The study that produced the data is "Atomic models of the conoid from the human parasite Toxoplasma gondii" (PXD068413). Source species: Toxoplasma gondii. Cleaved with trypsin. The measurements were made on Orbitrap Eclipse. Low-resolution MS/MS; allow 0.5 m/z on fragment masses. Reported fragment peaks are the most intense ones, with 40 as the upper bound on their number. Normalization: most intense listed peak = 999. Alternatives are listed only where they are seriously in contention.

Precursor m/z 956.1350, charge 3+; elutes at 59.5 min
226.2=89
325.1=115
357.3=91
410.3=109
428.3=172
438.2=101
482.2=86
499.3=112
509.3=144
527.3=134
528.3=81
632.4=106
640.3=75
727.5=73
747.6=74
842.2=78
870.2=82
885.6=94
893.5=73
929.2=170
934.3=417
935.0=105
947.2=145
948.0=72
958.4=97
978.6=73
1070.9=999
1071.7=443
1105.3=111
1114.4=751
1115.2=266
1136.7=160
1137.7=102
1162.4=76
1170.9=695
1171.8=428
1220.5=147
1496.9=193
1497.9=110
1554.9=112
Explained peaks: 632.4 = y(6) | 747.6 = y(7) | 438.2 = y(8)++ | 1136.7 = y(11) | 1496.9 = y(15) | 842.2 = y(17)++ | 885.6 = y(18)++ | 929.2 = y(19)++ | 978.6 = y(20)++ | 1070.9 = y(22)++ | 1114.4 = y(23)++ | 1170.9 = y(24)++ | 1220.5 = y(25)++ | 870.2 = y(27)+++ | 357.3 = b(4) | 428.3 = b(5) | 527.3 = b(6) | 640.3 = b(7) | 727.5 = b(8) | 1105.3 = y(23)-H2O++ | 1162.4 = y(24)-NH3++ | 410.3 = b(5)-H2O | 509.3 = b(6)-H2O | 893.5 = b(10)-H2O | 499.3 = a(6) | 1137.7 = y(11) iso1 | 1497.9 = y(15) iso1
Shortlist:
* SDGPAVLSPSVSSSVSSSVSSSKDEGTLGR (0.90)
Mods: none
Calculated monoisotopic mass: 2865.3840 Da
Error: -0.3 ppm
Bonds covered: 15 of 29
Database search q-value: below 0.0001